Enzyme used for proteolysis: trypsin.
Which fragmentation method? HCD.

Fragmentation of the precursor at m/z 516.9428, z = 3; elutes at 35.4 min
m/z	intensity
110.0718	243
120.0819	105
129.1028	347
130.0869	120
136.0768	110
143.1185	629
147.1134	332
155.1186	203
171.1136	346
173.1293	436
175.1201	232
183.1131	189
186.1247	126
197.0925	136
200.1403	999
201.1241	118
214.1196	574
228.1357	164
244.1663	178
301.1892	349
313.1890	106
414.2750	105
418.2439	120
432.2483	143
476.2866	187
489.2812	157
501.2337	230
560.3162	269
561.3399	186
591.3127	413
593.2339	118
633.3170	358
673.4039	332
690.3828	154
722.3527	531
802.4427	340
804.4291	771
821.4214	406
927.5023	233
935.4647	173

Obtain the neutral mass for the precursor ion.
1547.807 Da = 3 × (m/z − 1.00728).

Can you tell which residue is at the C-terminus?
Arginine, i.e. R.

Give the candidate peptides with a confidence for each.
GLLPDNHELAATAAR
P(correct): 0.99

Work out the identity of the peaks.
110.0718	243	immonium H
120.0819	105	none
129.1028	347	none
130.0869	120	none
136.0768	110	none
143.1185	629	a2
147.1134	332	none
155.1186	203	none
171.1136	346	b2
173.1293	436	none
175.1201	232	y1
183.1131	189	none
186.1247	126	none
197.0925	136	none
200.1403	999	none
201.1241	118	none
214.1196	574	none
228.1357	164	none
244.1663	178	none
301.1892	349	none
313.1890	106	none
414.2750	105	none
418.2439	120	y4
432.2483	143	none
476.2866	187	none
489.2812	157	y5
501.2337	230	none
560.3162	269	y6
561.3399	186	none
591.3127	413	none
593.2339	118	PDNHE internal
633.3170	358	y12++
673.4039	332	y7
690.3828	154	none
722.3527	531	none
802.4427	340	y8
804.4291	771	none
821.4214	406	none
927.5023	233	none
935.4647	173	none
Another precursor seems to contribute: NINEFLGPK [z=2] - y1 147.1134, b2 228.1357, y2 244.1663, y3 301.1892, y4 414.2750, y5 561.3399, y6 690.3828, y7 804.4291